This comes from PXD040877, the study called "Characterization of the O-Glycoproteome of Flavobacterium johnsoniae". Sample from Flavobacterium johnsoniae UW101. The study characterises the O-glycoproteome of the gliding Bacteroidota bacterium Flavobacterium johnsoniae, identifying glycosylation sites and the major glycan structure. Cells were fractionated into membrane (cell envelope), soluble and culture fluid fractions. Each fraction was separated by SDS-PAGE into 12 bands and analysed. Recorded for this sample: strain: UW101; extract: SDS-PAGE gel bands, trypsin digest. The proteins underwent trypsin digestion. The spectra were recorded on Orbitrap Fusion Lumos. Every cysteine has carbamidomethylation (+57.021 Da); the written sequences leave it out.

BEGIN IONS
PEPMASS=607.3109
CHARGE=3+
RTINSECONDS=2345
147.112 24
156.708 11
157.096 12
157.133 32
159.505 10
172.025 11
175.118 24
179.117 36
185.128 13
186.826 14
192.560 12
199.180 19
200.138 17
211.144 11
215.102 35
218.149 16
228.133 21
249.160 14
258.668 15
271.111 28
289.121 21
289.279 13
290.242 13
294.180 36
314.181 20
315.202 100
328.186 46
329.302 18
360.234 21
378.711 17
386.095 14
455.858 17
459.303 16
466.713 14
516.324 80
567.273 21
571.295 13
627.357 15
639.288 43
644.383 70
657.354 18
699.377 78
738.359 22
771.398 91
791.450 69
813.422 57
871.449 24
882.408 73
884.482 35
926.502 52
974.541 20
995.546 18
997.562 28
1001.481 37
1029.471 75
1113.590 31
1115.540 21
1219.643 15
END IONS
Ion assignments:
516.324 y5+
1029.471 b9+
882.408 b8+
644.383 y6+
791.450 y7+
639.288 b5+
1001.481 a9+
175.118 y1+
738.359 b6+
360.234 y3+
314.181 y6-NH3++
995.546 y9+
459.303 y4+
627.357 y6-NH3+
258.668 y5++
Potential peptides: {"YRGFDVSGFFQGVGKR": "99%"}
Mods: none | Bond coverage: 10 of 15 | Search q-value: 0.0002 | Source protein: SusC-like TonB-dependent receptor (Fjoh_4814, A5FAF5) | Species: Flavobacterium johnsoniae
Further peaks fit a co-eluting peptide: VDLINNLDPAK, charge 2, m/z 606.33; its peaks: y1+ 147.112, b2+ 215.102, y2+ 218.149, y3+ 315.202, b3+ 328.186, y6+ 657.354, y7+ 771.398, y8+ 884.482, y9+ 997.562